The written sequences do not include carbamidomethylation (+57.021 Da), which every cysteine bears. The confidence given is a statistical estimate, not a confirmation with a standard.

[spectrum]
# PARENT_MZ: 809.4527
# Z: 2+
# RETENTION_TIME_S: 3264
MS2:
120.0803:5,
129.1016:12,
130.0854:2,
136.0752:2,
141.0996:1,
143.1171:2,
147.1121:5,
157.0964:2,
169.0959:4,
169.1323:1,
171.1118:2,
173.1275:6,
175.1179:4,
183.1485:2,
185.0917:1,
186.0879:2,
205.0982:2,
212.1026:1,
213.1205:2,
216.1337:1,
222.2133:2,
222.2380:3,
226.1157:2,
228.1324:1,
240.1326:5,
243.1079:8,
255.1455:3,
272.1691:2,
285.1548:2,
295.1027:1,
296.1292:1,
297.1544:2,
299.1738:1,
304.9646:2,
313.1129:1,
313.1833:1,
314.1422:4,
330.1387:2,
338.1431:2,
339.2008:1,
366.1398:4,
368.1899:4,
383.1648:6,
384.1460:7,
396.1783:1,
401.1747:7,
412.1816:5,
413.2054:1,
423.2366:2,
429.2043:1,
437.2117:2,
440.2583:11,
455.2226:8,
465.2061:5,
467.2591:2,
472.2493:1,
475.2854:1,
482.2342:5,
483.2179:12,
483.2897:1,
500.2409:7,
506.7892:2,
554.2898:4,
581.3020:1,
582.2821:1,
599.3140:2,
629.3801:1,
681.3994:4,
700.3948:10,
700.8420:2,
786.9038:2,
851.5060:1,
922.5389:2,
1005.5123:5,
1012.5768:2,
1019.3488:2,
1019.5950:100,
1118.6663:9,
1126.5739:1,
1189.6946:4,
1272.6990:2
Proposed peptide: VSAGNAVPAAVGAIPAPR 99%
Modifications: none; Molecular formula: C71H120N22O21; Calculated monoisotopic mass: 1616.8998 Da; Error: -5.6 ppm; Backbone bonds with an ion: 9 of 17; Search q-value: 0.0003; Protein: ADP-ribosylation factor-binding protein GGA2 (Gga2, Q6P5E6); Residues: 320-337; Protein's organism: Mus musculus; Precursor neutral mass: 1616.891 Da
Marked peaks: 129.10 internal-VG-CO | 143.12 internal-AV-CO | 157.10 internal-VG | 169.10 b2-H2O | 171.11 internal-AV | 175.12 y1 | 186.09 internal-NA | 228.13 internal-AVG | 240.13 b3-H2O | 243.11 internal-AGN | 255.15 y2-NH3 | 272.17 y2 | 285.15 internal-NAV | 297.15 b4-H2O | 314.14 internal-AGNA | 330.14 internal-SAGN | 339.20 internal-AVPA | 412.18 b5-NH3 | 423.24 y4-NH3 | 429.20 b5 | 440.26 y4 | 467.26 internal-PAAVGA | 472.25 a6 | 482.23 b6-H2O | 483.22 b6-NH3 | 500.24 b6 | 581.30 b7-H2O | 582.28 b7-NH3 | 599.31 b7 | 681.40 y7 | 851.51 y9 | 922.54 y10 | 1019.60 y11 | 1118.67 y12 | 1189.69 y13

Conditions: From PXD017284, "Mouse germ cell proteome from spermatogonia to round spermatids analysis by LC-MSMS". Derived from Mus musculus. Sample conditions: material: male germ cells; fraction: fraction 5. Peptides were generated by digestion with trypsin. Fragmentation was carried out by HCD, with Q Exactive HF as the instrument.